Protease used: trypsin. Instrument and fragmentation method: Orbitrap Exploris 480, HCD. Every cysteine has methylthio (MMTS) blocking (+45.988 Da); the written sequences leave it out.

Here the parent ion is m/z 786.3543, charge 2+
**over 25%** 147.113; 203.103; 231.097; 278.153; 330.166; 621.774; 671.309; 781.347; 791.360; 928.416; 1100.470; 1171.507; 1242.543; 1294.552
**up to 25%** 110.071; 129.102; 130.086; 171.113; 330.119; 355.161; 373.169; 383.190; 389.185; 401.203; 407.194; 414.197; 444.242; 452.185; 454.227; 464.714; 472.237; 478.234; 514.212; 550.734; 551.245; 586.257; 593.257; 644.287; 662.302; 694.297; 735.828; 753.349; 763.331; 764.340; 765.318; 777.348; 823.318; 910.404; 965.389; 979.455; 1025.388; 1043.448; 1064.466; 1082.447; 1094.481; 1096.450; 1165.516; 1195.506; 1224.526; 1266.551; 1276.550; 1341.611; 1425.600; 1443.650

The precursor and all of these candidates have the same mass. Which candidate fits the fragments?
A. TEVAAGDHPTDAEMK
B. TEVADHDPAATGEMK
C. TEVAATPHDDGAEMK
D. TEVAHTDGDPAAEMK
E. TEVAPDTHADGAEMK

Choice A, TEVAAGDHPTDAEMK.

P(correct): 99%
Assigned peaks: 147.113: y1+ +K, 278.153: y2+ +M, 407.194: y3+ +E, 478.234: y4+ +A, 593.257: y5+ +D, 791.360: y7+ +PT, 928.416: y8+ +H, 464.714: y8++, 1043.448: y9+ +D, 1100.470: y10+ +G, 550.734: y10++, 1171.507: y11+ +A, 586.257: y11++, 1242.543: y12+ +A, 621.774: y12++, 1341.611: y13+ +V, 671.309: y13++, 735.828: y14++ +E, 231.097: b2+ +TE, 330.166: b3+ +V, 401.203: b4+ +A, 472.237: b5+ +A, 644.287: b7+ +GD, 781.347: b8+ +H, 979.455: b10+ +PT, 1094.481: b11+ +D, 1165.516: b12+ +A, 1294.552: b13+ +E, 1425.600: b14+ +M, 129.102: y1-H2O+, 130.086: y1-NH3+, 389.185: y3-H2O+, 910.404: y8-H2O+, 1082.447: y10-H2O+, 1224.526: y12-H2O+, 662.302: y13-H2O++, 383.190: b4-H2O+, 454.227: b5-H2O+, 763.331: b8-H2O+, 1276.550: b13-H2O+, 203.103: a2+, 444.242: a5+, 753.349: a8+, 777.348: prec-H2O++, 171.113: internal-VA, 514.212: internal-PTDAE, 110.071: imm(H)